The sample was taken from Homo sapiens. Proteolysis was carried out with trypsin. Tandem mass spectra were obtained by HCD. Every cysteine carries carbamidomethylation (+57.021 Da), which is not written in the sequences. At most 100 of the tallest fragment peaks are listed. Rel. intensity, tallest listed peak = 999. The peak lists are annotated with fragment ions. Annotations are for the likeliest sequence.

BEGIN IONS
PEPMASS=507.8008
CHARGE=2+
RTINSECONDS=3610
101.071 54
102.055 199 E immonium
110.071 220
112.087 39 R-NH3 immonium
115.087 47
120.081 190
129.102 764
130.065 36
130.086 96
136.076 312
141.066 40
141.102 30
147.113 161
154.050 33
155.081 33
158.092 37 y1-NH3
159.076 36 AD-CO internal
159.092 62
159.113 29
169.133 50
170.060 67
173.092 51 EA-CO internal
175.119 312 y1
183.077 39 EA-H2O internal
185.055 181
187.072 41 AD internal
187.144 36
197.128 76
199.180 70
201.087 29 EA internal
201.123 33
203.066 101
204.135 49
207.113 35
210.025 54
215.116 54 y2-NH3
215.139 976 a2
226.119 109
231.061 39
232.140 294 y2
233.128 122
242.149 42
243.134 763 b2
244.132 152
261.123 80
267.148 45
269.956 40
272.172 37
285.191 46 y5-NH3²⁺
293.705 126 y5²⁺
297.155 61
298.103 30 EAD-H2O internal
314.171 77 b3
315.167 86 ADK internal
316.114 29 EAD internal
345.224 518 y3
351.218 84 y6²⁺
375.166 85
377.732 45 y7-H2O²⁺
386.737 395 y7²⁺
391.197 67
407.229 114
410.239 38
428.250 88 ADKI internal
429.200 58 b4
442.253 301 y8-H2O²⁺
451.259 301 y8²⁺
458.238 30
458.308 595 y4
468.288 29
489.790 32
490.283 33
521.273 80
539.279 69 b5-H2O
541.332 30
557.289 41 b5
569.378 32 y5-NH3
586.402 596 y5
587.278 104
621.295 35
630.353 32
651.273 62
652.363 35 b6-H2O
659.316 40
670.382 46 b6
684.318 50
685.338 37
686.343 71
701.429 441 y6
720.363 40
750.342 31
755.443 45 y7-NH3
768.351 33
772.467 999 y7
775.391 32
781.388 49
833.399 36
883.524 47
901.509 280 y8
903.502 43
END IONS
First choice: LEADKIIGR [0.99]
Chemical formula: C44H79N13O14 | Calculated monoisotopic mass: 1013.5869 Da | Mass error: +0.1 ppm | Share of listed intensity explained: 63% | Bonds covered: 8 of 8 | Residues the ladder does not order: none